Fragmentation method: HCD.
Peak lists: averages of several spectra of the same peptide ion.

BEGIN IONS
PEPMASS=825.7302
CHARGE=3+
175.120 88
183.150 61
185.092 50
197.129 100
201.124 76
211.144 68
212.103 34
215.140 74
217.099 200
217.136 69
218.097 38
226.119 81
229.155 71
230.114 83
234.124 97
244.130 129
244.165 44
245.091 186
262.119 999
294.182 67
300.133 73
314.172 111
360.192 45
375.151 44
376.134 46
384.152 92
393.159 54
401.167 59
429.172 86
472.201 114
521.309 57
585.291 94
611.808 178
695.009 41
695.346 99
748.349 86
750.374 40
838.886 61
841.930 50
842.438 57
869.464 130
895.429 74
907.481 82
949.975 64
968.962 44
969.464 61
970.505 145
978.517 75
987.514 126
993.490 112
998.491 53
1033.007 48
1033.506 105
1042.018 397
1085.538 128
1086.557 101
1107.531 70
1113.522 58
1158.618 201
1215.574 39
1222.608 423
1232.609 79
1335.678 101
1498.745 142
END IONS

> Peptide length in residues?
Number of residues: 21.

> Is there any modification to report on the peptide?
No modification to report.

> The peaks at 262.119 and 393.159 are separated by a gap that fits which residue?
The interval measures 131.040 and matches methionine (M), residue mass 131.040.

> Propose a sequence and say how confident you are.
FNMPSSEAIYLHDTPNHNLFK, probability 99%

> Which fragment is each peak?
mz,ion
185.092,internal PS
212.103,internal PN
234.124,a2+
245.091,b2-NH3+
262.119,b2+
294.182,y2+
314.172,internal EAI
375.151,b3-H2O+
376.134,b3-NH3+
393.159,b3+
401.167,internal PSSE
472.201,b4-H2O+
521.309,y4+
585.291,internal PSSEAI
611.808,y10++
695.009,y18+++
695.346,y18+++ 13C
841.930,y14++
842.438,y14++ 13C
869.464,y7+
949.975,y16++
970.505,y8+
993.490,y17++
1033.007,y18-H2O++
1033.506,y18-NH3++
1042.018,y18++
1085.538,y9+
1086.557,y9+ 13C
1107.531,y19++
1222.608,y10+
1335.678,y11+
1498.745,y12+